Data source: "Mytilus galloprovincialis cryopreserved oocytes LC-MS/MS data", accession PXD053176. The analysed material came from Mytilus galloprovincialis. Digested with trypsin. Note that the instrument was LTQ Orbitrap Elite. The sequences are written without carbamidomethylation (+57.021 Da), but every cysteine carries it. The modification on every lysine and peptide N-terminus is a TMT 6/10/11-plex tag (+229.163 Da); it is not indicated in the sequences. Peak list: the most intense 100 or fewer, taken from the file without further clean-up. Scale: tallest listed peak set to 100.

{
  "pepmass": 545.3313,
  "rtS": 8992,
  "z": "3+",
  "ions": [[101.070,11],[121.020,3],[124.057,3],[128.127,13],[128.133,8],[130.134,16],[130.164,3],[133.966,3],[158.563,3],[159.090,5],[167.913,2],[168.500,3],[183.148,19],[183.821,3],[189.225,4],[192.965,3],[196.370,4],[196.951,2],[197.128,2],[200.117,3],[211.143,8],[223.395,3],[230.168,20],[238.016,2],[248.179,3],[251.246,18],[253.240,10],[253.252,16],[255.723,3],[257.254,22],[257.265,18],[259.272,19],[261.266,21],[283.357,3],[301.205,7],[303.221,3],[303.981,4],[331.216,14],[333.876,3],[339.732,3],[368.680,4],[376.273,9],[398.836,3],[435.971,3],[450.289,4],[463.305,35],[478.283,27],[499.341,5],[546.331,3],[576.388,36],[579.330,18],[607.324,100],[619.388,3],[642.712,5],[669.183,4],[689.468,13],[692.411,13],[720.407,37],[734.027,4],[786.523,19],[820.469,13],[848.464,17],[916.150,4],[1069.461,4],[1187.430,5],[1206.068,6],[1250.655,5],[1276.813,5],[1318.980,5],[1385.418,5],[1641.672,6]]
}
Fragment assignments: 376.273 [y_1] | 463.305 [y_2] | 576.388 [y_3] | 689.468 [y_4] | 786.523 [y_5] | 331.216 [b_1] | 478.283 [b_2] | 607.324 [b_3] | 720.407 [b_4] | 848.464 [b_5] | 303.221 [a_1] | 450.289 [a_2] | 579.330 [a_3] | 692.411 [a_4] | 820.469 [a_5] | 183.148 [internal-PL-CO] | 211.143 [internal-PL] | 101.070 [imm Q] | 230.168 [whole tag] | 128.127 [reporter ion] | 128.133 [reporter ion] | 130.134 [reporter ion]
ID: TFELQPLLSK [99%]
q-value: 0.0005; Order taken from the database: none